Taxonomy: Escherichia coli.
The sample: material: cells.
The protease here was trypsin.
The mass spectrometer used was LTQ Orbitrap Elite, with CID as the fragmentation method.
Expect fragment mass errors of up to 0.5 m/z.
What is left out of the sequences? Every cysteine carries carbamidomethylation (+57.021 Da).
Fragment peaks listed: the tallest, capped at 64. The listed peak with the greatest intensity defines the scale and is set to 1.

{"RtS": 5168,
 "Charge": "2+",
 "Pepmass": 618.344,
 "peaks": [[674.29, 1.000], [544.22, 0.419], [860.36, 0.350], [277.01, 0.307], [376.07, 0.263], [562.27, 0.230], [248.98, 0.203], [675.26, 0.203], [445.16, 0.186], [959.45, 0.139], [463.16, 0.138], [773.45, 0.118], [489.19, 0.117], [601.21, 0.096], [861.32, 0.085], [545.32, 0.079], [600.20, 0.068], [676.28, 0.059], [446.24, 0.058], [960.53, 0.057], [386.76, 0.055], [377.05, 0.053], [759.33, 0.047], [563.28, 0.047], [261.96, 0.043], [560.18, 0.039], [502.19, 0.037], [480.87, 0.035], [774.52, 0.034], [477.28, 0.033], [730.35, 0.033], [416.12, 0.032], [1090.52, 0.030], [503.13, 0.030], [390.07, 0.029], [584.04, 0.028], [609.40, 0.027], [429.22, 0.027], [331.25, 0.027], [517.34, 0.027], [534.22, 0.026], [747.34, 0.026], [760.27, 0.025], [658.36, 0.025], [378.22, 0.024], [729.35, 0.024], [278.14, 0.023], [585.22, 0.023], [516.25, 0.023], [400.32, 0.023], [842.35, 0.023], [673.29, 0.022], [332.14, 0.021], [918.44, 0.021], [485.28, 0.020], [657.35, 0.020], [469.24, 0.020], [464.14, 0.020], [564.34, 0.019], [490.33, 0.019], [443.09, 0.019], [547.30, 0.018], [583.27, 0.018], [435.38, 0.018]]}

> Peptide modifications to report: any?
No, none.

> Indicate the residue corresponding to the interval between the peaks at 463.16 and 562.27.
Observed difference: 99.11. Matching residue: valine (V). Residue mass: 99.07.

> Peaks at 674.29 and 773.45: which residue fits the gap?
That is a gap of 99.16, so it matches valine (V) (residue mass 99.07).

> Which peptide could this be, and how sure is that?
#1 YLVSVGGALNSR (0.99)

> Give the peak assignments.
674.29 (y7) | 544.22 (b5-H2O) | 860.36 (y9) | 277.01 (b2) | 376.07 (y3 or b3) | 562.27 (b5) | 248.98 (a2) | 675.26 (y7 13C) | 445.16 (b4-H2O) | 959.45 (y10) | 463.16 (b4) | 773.45 (y8) | 489.19 (y4) | 601.21 (b6-H2O) | 861.32 (y9 13C) | 545.32 (b5-H2O 13C) | 600.20 (y6-NH3) | 676.28 (b7) | 446.24 (b4-H2O 13C) | 960.53 (y10 13C) | 563.28 (b5 13C) | 261.96 (y2) | 560.18 (y5) | 774.52 (y8 13C) | 534.22 (a5) | 747.34 (b8) | 658.36 (b7-H2O) | 729.35 (b8-H2O) | 464.14 (b4 13C) | 490.33 (y4 13C)